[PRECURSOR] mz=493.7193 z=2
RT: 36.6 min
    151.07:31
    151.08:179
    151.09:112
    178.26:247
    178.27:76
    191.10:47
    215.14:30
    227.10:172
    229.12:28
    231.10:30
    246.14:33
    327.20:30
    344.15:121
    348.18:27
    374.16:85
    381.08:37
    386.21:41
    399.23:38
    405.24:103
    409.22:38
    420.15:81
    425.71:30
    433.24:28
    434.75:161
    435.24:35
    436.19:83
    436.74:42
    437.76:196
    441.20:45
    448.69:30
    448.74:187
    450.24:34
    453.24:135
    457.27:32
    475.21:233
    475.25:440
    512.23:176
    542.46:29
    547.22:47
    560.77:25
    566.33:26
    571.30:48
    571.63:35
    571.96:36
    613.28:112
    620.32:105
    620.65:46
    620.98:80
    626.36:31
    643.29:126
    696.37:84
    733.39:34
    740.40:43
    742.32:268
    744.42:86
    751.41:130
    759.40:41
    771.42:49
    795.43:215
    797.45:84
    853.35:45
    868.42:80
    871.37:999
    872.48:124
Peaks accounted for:
- 374.16: y3 +EEP
- 475.21: y4 +T
- 643.29: y6 +PA
- 229.12: b2 +VE
- 344.15: b3 +D
- 441.20: b4 +P
- 512.23: b5 +A
- 613.28: b6 +T
- 742.32: b7 +E
- 871.37: b8 +E
- 227.10: y2-H2O
- 853.35: b8-H2O
Call: VEDPATEEP
Confidence: firm
Molecular formula: C41H63N9O19; Mass error: +0.0 ppm; Intensity explained: 37%; Bond coverage: 7 of 8; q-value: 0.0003; From protein: Interleukin-32 (IL32, P24001); Protein positions: 138-146; Species: Homo sapiens; Measured neutral mass: 985.424 Da; Order not fixed by the main ion series: V1-E2

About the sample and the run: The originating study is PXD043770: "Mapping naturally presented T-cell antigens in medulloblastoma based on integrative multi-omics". The sample was sourced from Homo sapiens. Immunopeptidomics atlas of medulloblastoma: HLA class I and class II peptides were immunoprecipitated from tumors of patients and sequenced by LC-MS/MS to find tumor-associated antigens, compared against a benign immunopeptidome database and integrated with transcriptomic and epigenetic data. Each tumor gives HLA class I and, for some, class II eluates, often with repeated injections. Sample details: material: brain tumor tissue; clinical group: medulloblastoma; extract: HLA class I immunoprecipitation (W6/32). Protease treatment was omitted before the peptides were measured. The mass spectrometer used was Orbitrap Fusion Lumos, with CID as the fragmentation method.